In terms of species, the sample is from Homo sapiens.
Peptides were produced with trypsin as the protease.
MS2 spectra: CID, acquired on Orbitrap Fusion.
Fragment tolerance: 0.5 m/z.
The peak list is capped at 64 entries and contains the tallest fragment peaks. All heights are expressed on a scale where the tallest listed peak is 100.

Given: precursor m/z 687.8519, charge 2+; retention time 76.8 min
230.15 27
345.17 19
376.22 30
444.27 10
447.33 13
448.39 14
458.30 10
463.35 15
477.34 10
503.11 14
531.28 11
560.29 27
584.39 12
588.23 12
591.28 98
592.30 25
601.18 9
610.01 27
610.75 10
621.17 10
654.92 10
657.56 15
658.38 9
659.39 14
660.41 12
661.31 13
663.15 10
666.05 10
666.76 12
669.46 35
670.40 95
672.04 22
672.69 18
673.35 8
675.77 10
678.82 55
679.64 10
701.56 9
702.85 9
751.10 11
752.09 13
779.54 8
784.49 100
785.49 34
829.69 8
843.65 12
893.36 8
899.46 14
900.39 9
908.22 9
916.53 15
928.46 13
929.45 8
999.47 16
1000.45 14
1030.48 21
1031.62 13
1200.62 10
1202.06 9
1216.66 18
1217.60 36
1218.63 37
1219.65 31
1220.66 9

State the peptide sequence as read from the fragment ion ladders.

The neutral mass calculated from the precursor m/z 687.8519 and charge 2+ is 1373.689 Da.

y series, reading in from the C-terminus, initial value water plus a proton (19.018):
y1 376.22: +357.20 = K(+229.16)
y2 447.33: +71.11 = A
y 784.49: +337.16 = an open gap
y 899.46: +114.97 = D
y 1030.48: +131.02 = M
From: last y ion; to: whole peptide (MH+); difference: 344.22 = D with the terminal +229.16

b-ion ladder, read starting at the N-terminus, from a single proton (1.007):
b1 345.17: +344.16 = D with the terminal +229.16
b3 591.28: +246.11 = a mass that would fit D + M, or F + V, or M(+15.99) + V
b 928.46: +337.18 = an open gap
b 999.47: +71.01 = A
Spacing between the final b ion and MH+ minus water: 357.22 = K(+229.16)

So far the sequence reads [TMT6plex]-DMD{337.18}AK[TMT6plex], with masses in place of the unread parts.

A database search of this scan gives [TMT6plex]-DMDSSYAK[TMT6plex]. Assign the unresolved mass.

SSY accounts for the 337.18 gap (calc. 337.127).
The whole peptide comes to 1373.690 Da, against 1373.689 measured.

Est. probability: 0.99
Assigned peaks:
ion	m/z
y5	784.49
b3	591.28
p-H2O++	678.82
y5 isotope	785.49
y1	376.22
y7	1030.48
b1	345.17
b7	999.47
y6	899.46
y7 isotope	1031.62
y2	447.33
b6	928.46
b2-H2O	458.30
y6 isotope	900.39
b6 isotope	929.45